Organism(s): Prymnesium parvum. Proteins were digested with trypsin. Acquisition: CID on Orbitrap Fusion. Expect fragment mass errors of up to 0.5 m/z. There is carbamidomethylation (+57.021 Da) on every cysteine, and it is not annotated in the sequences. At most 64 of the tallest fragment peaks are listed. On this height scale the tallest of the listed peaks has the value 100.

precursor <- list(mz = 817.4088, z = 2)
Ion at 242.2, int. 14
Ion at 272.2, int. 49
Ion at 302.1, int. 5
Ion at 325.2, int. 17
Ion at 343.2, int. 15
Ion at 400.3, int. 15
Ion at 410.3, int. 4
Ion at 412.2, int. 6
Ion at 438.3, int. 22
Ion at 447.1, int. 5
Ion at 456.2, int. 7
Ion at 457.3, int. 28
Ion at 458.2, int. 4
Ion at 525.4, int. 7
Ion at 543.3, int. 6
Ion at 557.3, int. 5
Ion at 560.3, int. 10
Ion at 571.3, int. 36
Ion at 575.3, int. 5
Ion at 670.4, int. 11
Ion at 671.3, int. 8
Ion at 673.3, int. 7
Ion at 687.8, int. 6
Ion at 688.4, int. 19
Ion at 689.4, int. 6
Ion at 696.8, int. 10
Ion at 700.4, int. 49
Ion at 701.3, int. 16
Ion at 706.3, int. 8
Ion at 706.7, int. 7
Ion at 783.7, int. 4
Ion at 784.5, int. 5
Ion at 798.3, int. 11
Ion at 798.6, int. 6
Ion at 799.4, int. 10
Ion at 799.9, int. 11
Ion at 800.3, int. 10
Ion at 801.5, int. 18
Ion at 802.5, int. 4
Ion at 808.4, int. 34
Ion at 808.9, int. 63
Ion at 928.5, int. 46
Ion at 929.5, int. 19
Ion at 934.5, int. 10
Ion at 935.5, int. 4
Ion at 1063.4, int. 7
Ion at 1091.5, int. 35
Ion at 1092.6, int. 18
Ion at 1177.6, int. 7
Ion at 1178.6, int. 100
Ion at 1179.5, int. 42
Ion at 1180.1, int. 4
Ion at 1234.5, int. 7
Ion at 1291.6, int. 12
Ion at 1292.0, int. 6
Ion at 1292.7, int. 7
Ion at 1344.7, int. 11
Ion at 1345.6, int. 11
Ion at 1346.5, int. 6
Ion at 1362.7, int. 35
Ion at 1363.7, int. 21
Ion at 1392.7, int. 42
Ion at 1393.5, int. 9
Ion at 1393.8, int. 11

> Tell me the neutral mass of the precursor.
Neutral mass = 2 × (m/z − 1.00728) = 1632.803 Da.

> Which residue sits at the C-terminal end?
R, that is, arginine.

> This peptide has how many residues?
14 amino acid residues.

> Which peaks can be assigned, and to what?
242.2 b2; 272.2 y2; 325.2 b3-H2O; 343.2 b3; 400.3 y3; 438.3 b4-H2O; 457.3 y4; 458.2 y4 M+1; 525.4 b5-H2O; 543.3 b5; 571.3 y5; 687.8 y12-H2O²⁺; 688.4 b6-H2O; 696.8 y12²⁺; 700.4 y6; 701.3 y6 M+1; 706.3 b6; 798.3 y7-NH3; 801.5 b7-H2O; 808.4 precursor-H2O²⁺; 928.5 y8; 929.5 y8 M+1; 934.5 b8; 935.5 b8 M+1; 1063.4 b9; 1091.5 y9; 1092.6 y9 M+1; 1177.6 b10; 1178.6 y10; 1179.5 y10 M+1; 1234.5 b11; 1291.6 y11; 1344.7 b12-H2O; 1345.6 b12-NH3; 1346.5 b12-NH3 M+1; 1362.7 b12; 1363.7 b12 M+1; 1392.7 y12

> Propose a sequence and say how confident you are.
1) LQTISYIDENGQPR - 0.99